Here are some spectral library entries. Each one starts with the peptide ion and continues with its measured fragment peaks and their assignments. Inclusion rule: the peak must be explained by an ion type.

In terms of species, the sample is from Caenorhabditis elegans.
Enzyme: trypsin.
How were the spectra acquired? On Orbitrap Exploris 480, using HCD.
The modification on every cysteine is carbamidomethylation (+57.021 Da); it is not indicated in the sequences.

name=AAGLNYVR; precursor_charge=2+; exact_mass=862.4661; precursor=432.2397
M/Z | int | Annotation
129.065 | 9 | int AG
136.075 | 68 | Y immonium
143.081 | 38 | b2
143.117 | 30 | int GL-CO
158.093 | 10 | y1-NH3
171.112 | 10 | int GL
175.118 | 81 | y1
200.103 | 20 | b3
274.186 | 6 | y2
278.113 | 7 | int NY
420.219 | 7 | y3-NH3
437.246 | 21 | y3
551.292 | 62 | y4
664.372 | 10 | y5
721.392 | 100 | y6
792.431 | 18 | y7
Probability: 99%

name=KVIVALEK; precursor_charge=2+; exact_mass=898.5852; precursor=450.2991
M/Z | int | Annotation
129.102 | 100 | y1-H2O
130.086 | 13 | y1-NH3
147.113 | 18 | y1
258.142 | 10 | y2-H2O
397.279 | 12 | int IVAL
441.784 | 20 | precursor-NH3++
559.342 | 16 | y5
672.431 | 62 | y6
771.499 | 25 | y7
Probability: 99%

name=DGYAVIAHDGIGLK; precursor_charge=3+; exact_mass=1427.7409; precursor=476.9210
M/Z | int | Annotation
129.102 | 9 | y1-H2O
130.085 | 8 | y1-NH3
136.075 | 100 | Y immonium
143.117 | 17 | int AV-CO
145.060 | 12 | a2
147.112 | 10 | y1
171.112 | 8 | int AV
173.055 | 10 | b2
185.163 | 10 | int VI-CO
207.112 | 6 | int YA-CO
213.160 | 5 | int VI
235.106 | 8 | int YA
284.195 | 5 | int AVI
292.129 | 3 | int GYA
317.215 | 2 | y3
318.107 | 3 | b3-H2O
336.118 | 7 | b3
370.207 | 16 | y7++
405.725 | 16 | y8++
407.157 | 3 | b4
462.266 | 23 | y9++
487.322 | 8 | y5
511.801 | 16 | y10++
547.316 | 21 | y11++
602.346 | 11 | y6
739.402 | 16 | y7
792.441 | 3 | y8-H2O
810.443 | 28 | y8
923.523 | 13 | y9
Probability: 99%

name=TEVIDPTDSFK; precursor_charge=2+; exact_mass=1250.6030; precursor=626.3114
M/Z | int | Annotation
120.080 | 2 | F immonium
129.101 | 3 | y1-H2O
147.112 | 3 | y1
185.164 | 11 | int VI-CO
203.101 | 54 | a2
213.086 | 2 | b2-H2O
213.158 | 4 | int VI
229.116 | 3 | int EV
231.096 | 100 | b2
312.155 | 3 | b3-H2O
314.133 | 2 | int DPT
328.184 | 2 | int VID
330.164 | 29 | b3
347.673 | 2 | y6++
381.212 | 8 | y3
401.163 | 3 | int PTDS
405.188 | 2 | y7++
496.241 | 4 | y4
597.284 | 4 | y5
676.327 | 5 | y6-H2O
694.336 | 72 | y6
791.358 | 2 | y7-H2O
809.362 | 41 | y7
922.446 | 36 | y8
1021.514 | 31 | y9
Probability: 99%

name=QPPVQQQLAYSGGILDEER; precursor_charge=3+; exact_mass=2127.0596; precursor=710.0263
M/Z | int | Annotation
136.075 | 100 | Y immonium
175.117 | 26 | y1
207.114 | 12 | int AY-CO
209.091 | 15 | b2-NH3
235.107 | 12 | int AY
304.163 | 11 | y2
433.207 | 18 | y3
548.227 | 34 | y4
550.299 | 13 | b5
661.315 | 89 | y5
788.392 | 27 | b7-H2O
789.385 | 37 | b7-NH3
806.410 | 38 | b7
831.408 | 22 | y7
888.438 | 58 | y8
901.478 | 14 | b8-H2O
902.471 | 34 | b8-NH3
919.492 | 16 | b8
975.472 | 81 | y9
990.534 | 43 | b9
1138.533 | 47 | y10
1209.570 | 39 | y11
Probability: 99%